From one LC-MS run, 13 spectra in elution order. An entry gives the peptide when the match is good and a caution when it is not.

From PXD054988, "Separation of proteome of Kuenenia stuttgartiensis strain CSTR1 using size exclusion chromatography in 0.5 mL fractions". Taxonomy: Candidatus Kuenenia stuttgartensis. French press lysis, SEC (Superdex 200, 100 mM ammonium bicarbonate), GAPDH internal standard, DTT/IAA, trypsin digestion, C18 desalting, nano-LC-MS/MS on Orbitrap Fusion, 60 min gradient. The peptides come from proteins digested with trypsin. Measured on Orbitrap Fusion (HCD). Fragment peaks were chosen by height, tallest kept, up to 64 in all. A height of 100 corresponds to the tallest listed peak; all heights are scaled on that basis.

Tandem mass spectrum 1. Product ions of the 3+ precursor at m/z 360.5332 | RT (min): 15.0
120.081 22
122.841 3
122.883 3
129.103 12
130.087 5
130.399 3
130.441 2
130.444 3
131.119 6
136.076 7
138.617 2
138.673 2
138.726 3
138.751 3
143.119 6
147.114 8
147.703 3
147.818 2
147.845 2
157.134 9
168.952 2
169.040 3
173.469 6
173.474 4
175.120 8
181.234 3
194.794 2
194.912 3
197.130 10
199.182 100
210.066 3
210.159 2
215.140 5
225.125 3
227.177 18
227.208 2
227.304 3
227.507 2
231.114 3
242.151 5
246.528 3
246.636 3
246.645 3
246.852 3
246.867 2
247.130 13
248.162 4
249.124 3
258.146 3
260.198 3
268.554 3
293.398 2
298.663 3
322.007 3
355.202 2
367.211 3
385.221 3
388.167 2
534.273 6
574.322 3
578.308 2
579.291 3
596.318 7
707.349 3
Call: LQIEPNHTK, 0.90
Mods: none | Mass error: +0.6 ppm | Explained intensity: 16% | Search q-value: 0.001 | Termini: one end was not made by the enzyme
Fragment matches:
147.114  y1
248.162  y2
385.221  y3
596.318  y5
298.663  y5^2+
242.151  b2
129.103  y1-18
130.087  y1-17
367.211  y3-18
578.308  y5-18
579.291  y5-17
707.349  y6-18
225.125  b2-17

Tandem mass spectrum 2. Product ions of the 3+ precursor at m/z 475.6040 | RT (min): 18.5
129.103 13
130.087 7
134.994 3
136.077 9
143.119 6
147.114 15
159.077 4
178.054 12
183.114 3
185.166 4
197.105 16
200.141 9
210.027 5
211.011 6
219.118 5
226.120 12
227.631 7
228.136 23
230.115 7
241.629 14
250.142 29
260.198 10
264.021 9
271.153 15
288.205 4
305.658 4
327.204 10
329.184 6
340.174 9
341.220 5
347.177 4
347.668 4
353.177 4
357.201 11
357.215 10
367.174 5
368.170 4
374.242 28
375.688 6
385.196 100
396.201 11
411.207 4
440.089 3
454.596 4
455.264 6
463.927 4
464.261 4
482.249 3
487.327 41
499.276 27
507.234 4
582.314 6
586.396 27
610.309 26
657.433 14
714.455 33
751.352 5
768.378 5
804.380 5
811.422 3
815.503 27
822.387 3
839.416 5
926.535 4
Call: (cam)-GRNPQTGAVINIK, 0.75
Fragment matches:
147.114  y1
260.198  y2
374.242  y3
487.327  y4
586.396  y5
657.433  y6
714.455  y7
815.503  y8
271.153  b2
385.196  b3
482.249  b4
241.629  b4^2+
610.309  b5
305.658  b5^2+
768.378  b7
839.416  b8
129.103  y1-18
130.087  y1-17
357.215  y3-17
926.535  y9-17
368.170  b3-17
347.177  b6-18^2+
347.668  b6-17^2+
751.352  b7-17
375.688  b7-18^2+
822.387  b8-17
411.207  b8-18^2+
357.201  a3
582.314  a5
811.422  a8
159.077  int(TG)
200.141  int(IN-28)
226.120  int(PQ)
228.136  int(IN)
230.115  int(QT)
327.204  int(VIN)
329.184  int(TGAV)
341.220  int(INI)

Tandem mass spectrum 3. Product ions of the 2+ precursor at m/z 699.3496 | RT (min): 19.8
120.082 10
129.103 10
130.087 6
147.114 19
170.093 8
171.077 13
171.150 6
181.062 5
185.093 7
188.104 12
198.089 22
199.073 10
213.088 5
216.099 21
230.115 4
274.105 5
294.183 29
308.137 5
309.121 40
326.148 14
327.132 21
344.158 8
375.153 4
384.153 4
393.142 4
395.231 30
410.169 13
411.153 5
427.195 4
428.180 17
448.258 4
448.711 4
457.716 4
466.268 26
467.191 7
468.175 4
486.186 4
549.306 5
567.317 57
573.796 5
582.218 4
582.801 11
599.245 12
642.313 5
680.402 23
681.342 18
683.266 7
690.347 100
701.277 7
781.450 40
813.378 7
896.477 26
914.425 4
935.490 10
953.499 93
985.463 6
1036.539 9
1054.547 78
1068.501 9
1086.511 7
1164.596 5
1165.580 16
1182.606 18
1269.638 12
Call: QSQTGDTITATFK, 0.99
Mods: none | Mass error: +0.9 ppm | Explained intensity: 82% | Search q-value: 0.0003 | Termini: one end was not made by the enzyme
Fragment matches:
147.114  y1
294.183  y2
395.231  y3
466.268  y4
567.317  y5
680.402  y6
781.450  y7
896.477  y8
953.499  y9
1054.547  y10
1182.606  y11
1269.638  y12
216.099  b2
344.158  b3
129.103  y1-18
130.087  y1-17
448.258  y4-18
549.306  y5-18
935.490  y9-18
1036.539  y10-18
1164.596  y11-18
1165.580  y11-17
582.801  y11-18^2+
198.089  b2-18
199.073  b2-17
326.148  b3-18
327.132  b3-17
427.195  b4-18
428.180  b4-17
599.245  b6-18
701.277  b7-17
813.378  b8-18
914.425  b9-18
985.463  b10-18
1086.511  b11-18
188.104  a2
690.347  precursor-18^2+
230.115  int(QT)
274.105  int(TGD)
375.153  int(TGDT)
120.082  immonium F

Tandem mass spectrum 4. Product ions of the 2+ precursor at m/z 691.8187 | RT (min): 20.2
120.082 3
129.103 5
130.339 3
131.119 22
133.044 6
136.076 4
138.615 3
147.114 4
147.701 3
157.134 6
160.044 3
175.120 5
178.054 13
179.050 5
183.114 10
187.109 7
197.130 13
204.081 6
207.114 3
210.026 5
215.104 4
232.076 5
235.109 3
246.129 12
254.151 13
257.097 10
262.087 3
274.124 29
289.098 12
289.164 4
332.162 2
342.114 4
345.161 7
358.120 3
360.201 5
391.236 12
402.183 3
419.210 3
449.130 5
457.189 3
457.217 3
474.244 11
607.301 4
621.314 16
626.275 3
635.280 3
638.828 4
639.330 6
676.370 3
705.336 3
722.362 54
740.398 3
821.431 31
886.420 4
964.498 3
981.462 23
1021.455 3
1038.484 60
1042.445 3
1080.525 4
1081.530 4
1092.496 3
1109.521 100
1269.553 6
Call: LC(cam)AGC(cam)VTFNANR, 0.99
Mods: carbamidomethylation on C2 and carbamidomethylation on C5 | Mass error: -0.2 ppm | Explained intensity: 67% | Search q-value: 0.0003 | Termini: one end was not made by the enzyme
Fragment matches:
175.120  y1
289.164  y2
360.201  y3
474.244  y4
621.314  y5
722.362  y6
821.431  y7
981.462  y8
1038.484  y9
1109.521  y10
1269.553  y11
635.280  y11^2+
274.124  b2
345.161  b3
402.183  b4
457.217  y4-17
705.336  y6-17
1021.455  y9-17
1092.496  y10-17
626.275  y11-18^2+
246.129  a2
204.081  int(C(cam)A-28)
232.076  int(C(cam)A)
289.098  int(C(cam)AG)
449.130  int(C(cam)AGC(cam))
120.082  immonium F
133.044  immonium C(cam)

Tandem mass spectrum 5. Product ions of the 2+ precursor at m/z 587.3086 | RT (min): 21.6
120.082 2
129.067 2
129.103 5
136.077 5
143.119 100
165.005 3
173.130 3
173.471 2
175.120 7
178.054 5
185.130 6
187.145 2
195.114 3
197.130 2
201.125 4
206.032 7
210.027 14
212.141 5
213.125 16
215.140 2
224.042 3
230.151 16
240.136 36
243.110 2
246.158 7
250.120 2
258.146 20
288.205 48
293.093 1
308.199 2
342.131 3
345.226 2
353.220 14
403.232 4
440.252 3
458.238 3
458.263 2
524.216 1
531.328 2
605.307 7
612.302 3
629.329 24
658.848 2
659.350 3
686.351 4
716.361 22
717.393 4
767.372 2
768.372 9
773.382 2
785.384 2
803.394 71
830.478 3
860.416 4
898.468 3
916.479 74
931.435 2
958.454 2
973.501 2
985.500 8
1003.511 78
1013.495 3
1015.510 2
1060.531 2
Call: (cam)-ISLSSPEDIR, 0.70
Fragment matches:
175.120  y1
288.205  y2
403.232  y3
629.329  y5
716.361  y6
803.394  y7
916.479  y8
1003.511  y9
258.146  b2
458.263  b4
612.302  y5-17
785.384  y7-18
898.468  y8-18
985.500  y9-18
240.136  b2-18
353.220  b3-18
440.252  b4-18
143.119  a1
230.151  a2
173.130  int(SL-28)
201.125  int(SL)
342.131  int(PED)

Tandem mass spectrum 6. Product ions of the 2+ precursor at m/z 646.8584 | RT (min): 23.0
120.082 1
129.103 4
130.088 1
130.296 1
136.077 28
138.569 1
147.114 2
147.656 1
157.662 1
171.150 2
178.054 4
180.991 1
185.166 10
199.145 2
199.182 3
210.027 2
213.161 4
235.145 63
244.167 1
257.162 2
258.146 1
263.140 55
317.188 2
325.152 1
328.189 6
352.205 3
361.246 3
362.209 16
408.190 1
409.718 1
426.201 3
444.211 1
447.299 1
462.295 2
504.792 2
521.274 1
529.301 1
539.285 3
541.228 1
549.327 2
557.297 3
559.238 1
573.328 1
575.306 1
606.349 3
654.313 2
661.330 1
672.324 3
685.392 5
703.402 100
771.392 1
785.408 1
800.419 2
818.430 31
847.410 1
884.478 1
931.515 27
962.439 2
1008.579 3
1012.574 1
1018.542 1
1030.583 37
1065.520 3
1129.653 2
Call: YVVIDPGSTTLK, 0.99
Mods: none | Mass error: -0.1 ppm | Explained intensity: 87% | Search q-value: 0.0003 | Termini: one end was not made by the enzyme
Fragment matches:
147.114  y1
361.246  y3
462.295  y4
549.327  y5
606.349  y6
703.402  y7
352.205  y7^2+
818.430  y8
409.718  y8^2+
931.515  y9
1030.583  y10
1129.653  y11
263.140  b2
362.209  b3
129.103  y1-18
130.088  y1-17
685.392  y7-18
800.419  y8-18
1012.574  y10-18
235.145  a2
171.150  int(VV-28)
185.166  int(VI-28)
199.145  int(VV)
213.161  int(VI)
328.189  int(VID)
444.211  int(PGSTT)
557.297  int(PGSTTL)
136.077  immonium Y

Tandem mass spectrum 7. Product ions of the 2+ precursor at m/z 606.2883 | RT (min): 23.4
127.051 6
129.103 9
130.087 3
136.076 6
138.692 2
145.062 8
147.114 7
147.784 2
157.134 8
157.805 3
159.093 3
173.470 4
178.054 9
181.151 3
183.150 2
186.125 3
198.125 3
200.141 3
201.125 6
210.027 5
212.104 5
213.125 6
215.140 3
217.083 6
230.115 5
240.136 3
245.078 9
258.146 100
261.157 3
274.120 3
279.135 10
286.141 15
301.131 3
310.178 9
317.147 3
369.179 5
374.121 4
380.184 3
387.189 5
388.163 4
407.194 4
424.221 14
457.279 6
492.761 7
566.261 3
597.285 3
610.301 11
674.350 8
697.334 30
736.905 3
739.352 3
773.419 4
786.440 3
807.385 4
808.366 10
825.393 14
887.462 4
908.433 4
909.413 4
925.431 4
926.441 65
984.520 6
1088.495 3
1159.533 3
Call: (cam)-DLTQSWNYK, 0.55; else D(cam)LTQSWNYK, 0.10
Fragment matches (top candidate):
147.114  y1
310.178  y2
424.221  y3
610.301  y4
697.334  y5
825.393  y6
926.441  y7
286.141  b2
387.189  b3
129.103  y1-18
130.087  y1-17
407.194  y3-17
807.385  y6-18
808.366  y6-17
908.433  y7-18
909.413  y7-17
369.179  b3-18
145.062  a1
258.146  a2
597.285  precursor-18^2+
212.104  int(TQ-18)
215.140  int(LT)
230.115  int(TQ)
274.120  int(SW)
301.131  int(WN)
317.147  int(TQS)
388.163  int(SWN)
136.076  immonium Y
159.093  immonium W

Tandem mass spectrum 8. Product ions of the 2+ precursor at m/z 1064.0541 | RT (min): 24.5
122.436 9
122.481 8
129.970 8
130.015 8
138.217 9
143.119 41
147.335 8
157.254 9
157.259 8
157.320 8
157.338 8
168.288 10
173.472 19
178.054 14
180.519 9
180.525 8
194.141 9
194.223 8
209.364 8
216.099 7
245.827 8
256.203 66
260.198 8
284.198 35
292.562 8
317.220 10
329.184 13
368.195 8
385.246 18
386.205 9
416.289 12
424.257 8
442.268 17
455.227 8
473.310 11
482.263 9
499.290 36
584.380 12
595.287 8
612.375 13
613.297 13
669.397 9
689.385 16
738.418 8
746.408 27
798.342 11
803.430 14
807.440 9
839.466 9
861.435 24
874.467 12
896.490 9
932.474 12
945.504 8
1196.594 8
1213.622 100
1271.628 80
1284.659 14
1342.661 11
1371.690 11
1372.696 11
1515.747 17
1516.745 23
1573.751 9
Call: (cam)-LITGGLGSSAPGNAANGTDGVLK, 0.75
Fragment matches:
260.198  y2
416.289  y4
689.385  y7
803.430  y8
874.467  y9
945.504  y10
1213.622  y13
1284.659  y14
1371.690  y15
1515.747  y17
284.198  b2
385.246  b3
442.268  b4
499.290  b5
612.375  b6
669.397  b7
1196.594  y13-17
424.257  b4-18
738.418  b8-18
896.490  b10-18
143.119  a1
256.203  a2
584.380  a6
216.099  int(TGG)
329.184  int(ITGG)
1372.696  y15 isotope
1516.745  y17 isotope

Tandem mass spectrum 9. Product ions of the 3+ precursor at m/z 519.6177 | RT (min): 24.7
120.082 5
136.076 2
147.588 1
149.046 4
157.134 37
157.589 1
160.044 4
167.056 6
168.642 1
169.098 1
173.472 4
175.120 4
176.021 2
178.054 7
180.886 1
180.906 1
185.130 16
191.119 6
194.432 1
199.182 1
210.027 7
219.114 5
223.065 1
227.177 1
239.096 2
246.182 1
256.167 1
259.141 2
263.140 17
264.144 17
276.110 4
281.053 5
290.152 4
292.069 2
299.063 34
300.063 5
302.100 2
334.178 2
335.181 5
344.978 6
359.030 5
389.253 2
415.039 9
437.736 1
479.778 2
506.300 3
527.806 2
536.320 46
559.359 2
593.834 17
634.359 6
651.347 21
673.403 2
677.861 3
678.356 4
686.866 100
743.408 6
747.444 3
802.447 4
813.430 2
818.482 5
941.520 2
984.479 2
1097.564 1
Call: ALADDLRENGLLTR, 0.99
Mods: none | Mass error: -0.4 ppm | Explained intensity: 58% | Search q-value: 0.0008 | Termini: one end was not made by the enzyme
Fragment matches:
175.120  y1
389.253  y3
559.359  y5
673.403  y6
802.447  y7
479.778  y8^2+
536.320  y9^2+
593.834  y10^2+
651.347  y11^2+
686.866  y12^2+
743.408  y13^2+
185.130  b2
256.167  b3
259.141  y2-17
941.520  y8-17
527.806  y9-17^2+
677.861  y12-18^2+
678.356  y12-17^2+
157.134  a2
199.182  int(LL-28)
227.177  int(LL)
302.100  int(ADD)

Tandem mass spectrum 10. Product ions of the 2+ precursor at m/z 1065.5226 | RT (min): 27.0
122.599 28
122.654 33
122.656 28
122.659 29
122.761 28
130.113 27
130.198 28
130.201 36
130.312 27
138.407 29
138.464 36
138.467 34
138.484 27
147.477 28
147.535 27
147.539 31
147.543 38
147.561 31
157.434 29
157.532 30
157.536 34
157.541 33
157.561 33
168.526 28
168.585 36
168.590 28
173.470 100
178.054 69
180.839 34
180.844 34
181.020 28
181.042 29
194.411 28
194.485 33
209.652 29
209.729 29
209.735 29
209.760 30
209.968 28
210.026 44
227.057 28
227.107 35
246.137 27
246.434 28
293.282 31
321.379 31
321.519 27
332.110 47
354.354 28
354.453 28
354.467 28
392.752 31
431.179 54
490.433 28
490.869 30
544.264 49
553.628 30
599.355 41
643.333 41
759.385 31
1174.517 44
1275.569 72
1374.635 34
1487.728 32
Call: SEDVIVLVTGDNEC(cam)PAQGVK, 0.90
Mods: carbamidomethylation on C14 | Mass error: -0.2 ppm | Explained intensity: 20% | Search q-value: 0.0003 | Termini: one end was not made by the enzyme
Fragment matches:
599.355  y6
759.385  y7
1174.517  y11
1275.569  y12
1374.635  y13
1487.728  y14
332.110  b3
431.179  b4
544.264  b5
643.333  b6

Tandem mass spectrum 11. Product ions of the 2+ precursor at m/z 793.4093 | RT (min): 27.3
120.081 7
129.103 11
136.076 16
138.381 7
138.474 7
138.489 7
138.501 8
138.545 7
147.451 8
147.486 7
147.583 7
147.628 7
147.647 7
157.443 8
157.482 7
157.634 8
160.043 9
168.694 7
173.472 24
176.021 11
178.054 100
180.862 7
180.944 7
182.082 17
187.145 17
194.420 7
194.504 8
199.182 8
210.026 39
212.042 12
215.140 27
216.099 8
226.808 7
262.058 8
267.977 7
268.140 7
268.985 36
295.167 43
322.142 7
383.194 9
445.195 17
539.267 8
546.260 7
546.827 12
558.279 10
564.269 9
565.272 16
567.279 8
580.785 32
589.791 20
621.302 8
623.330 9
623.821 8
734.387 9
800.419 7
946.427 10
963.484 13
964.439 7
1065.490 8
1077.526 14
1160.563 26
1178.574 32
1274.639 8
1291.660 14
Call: ITDDLKNYNTILY, 0.99
Mods: none | Mass error: +0.3 ppm | Explained intensity: 37% | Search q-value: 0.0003 | Termini: one end was not made by the enzyme
Fragment matches:
182.082  y1
295.167  y2
215.140  b2
445.195  b4
558.279  b5
800.419  b7
963.484  b8
1077.526  b9
539.267  b9^2+
1178.574  b10
589.791  b10^2+
1291.660  b11
1160.563  b10-18
580.785  b10-18^2+
1274.639  b11-17
187.145  a2
136.076  immonium Y

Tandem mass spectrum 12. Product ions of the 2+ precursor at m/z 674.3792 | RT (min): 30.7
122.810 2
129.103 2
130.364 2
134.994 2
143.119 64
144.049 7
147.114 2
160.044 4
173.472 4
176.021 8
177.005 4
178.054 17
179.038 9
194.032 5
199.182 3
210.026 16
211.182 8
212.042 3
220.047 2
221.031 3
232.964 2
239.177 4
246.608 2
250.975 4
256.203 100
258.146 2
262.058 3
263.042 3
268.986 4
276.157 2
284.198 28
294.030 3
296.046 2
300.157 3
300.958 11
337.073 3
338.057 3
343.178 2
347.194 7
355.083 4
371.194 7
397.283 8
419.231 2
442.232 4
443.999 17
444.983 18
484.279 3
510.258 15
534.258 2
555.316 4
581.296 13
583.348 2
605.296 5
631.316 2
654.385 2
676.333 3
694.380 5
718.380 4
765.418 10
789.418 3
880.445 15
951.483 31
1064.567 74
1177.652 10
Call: (cam)-LILADALAYAEK, 0.85
Mods: carbamidomethylation on the N-terminus | Mass error: -0.5 ppm | Explained intensity: 65% | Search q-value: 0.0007
Fragment matches:
147.114  y1
276.157  y2
347.194  y3
510.258  y4
581.296  y5
694.380  y6
765.418  y7
880.445  y8
951.483  y9
1064.567  y10
1177.652  y11
284.198  b2
397.283  b3
583.348  b5
654.385  b6
129.103  y1-18
258.146  y2-18
143.119  a1
256.203  a2
300.157  int(LAD)
371.194  int(LADA)
419.231  int(ALAY)

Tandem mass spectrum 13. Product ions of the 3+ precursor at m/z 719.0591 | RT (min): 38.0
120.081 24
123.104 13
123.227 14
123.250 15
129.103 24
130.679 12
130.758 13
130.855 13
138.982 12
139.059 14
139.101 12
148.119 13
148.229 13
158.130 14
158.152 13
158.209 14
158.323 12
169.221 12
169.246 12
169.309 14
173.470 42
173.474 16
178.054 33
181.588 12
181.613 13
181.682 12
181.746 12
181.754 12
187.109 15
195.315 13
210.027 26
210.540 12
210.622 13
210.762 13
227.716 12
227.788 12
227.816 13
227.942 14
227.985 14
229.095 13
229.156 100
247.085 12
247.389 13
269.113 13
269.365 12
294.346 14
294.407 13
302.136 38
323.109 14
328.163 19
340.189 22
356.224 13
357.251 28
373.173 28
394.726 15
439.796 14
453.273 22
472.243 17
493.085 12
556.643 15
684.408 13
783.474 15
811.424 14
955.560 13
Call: VSDVAPIELFETAVNNVKPL, 0.90
Mods: none | Mass error: -0.8 ppm | Explained intensity: 34% | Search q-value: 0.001 | Termini: one end was not made by the enzyme
Fragment matches:
229.156  y2
357.251  y3
684.408  y6
783.474  y7
955.560  y9
187.109  b2
302.136  b3
472.243  b5
811.424  b8
328.163  int(VNN)
340.189  int(PIE)
373.173  int(SDVA)
453.273  int(PIEL)
120.081  immonium F